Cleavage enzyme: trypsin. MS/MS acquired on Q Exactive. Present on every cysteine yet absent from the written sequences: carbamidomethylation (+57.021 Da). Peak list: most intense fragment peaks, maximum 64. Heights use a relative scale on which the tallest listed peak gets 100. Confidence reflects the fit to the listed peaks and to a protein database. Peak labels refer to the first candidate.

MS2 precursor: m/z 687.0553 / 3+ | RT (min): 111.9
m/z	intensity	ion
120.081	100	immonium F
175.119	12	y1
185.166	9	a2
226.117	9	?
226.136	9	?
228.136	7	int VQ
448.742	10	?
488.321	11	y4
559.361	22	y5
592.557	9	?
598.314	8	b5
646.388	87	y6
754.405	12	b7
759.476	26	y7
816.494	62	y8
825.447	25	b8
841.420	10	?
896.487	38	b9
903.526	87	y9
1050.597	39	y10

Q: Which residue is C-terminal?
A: Arginine (R)

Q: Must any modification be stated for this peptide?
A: No modification to report.

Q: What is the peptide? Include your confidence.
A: IVQQEGVAALFSGISATVLR, very high, 99%

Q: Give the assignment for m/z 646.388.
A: The peak at m/z 646.388 comes from y6, that is, the last 6 residues (SATVLR), charge 1+.

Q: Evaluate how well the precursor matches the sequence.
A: Against the calculated m/z of 687.0564, the error is -1.6 ppm.